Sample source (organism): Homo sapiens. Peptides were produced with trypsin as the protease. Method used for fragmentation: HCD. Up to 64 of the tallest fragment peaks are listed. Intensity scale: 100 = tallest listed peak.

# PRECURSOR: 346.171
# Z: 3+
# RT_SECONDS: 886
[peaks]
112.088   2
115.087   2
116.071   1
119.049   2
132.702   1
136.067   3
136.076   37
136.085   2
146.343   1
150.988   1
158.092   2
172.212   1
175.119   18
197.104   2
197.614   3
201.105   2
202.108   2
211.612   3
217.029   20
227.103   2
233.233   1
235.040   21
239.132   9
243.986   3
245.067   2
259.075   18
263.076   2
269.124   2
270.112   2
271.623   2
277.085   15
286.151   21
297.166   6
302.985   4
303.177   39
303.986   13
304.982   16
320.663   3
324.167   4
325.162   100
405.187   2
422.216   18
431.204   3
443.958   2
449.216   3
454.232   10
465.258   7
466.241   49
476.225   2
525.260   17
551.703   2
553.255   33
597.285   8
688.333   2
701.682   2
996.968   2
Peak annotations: 175.119 (y1) | 303.177 (y2) | 466.241 (y3) | 597.285 (y4) | 454.232 (y7++) | 158.092 (y1-NH3) | 286.151 (y2-NH3) | 449.216 (y3-NH3) | 325.162 (b3-H2O) | 422.216 (b4-H2O) | 211.612 (b4-H2O++) | 553.255 (b5-H2O) | 112.088 (R-NH3 immonium) | 136.076 (Y immonium)
Ranked matches:
  EGRPMYQR (0.99)
Modifications: none
Source protein: ETS translocation variant 1 (ETV1, P50549)
Residues: 206-213
Order taken from the database: G2-P4